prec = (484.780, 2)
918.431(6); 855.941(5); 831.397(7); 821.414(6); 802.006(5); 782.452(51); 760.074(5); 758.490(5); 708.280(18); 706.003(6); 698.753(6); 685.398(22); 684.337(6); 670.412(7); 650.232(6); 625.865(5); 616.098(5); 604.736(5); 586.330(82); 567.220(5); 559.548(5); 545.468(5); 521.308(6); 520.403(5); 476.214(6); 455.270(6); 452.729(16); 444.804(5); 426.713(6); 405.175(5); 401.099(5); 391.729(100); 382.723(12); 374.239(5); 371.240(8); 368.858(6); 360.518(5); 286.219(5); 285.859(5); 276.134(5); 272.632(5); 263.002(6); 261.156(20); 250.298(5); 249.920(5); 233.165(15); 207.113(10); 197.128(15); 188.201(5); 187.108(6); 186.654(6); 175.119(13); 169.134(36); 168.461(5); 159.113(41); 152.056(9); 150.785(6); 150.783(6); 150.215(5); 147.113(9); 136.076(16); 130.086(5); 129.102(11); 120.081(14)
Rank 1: SVPVSQPVR
Chance of being right: 0.99
PTMs: none | Monoisotopic mass: 967.5451 Da | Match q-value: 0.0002 | Species: Chlamydomonas reinhardtii | Neutral mass: 967.545 Da
Assignments:
175.119 y1+
371.240 y3+
586.330 y5+
685.398 y6+
782.452 y7+
391.729 y7++
187.108 b2+
382.723 y7-H2O++
159.113 a2+
169.134 int. VP-CO
197.128 int. VP

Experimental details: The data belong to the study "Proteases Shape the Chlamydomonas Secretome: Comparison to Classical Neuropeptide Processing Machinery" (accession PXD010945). The sample was taken from Chlamydomonas reinhardtii. Experimental condition: material: soluble secretome of mating gametes; extract: SDS-PAGE gel slice, tryptic digest. Peptides were produced with trypsin as the protease. Acquisition was done on Orbitrap Fusion.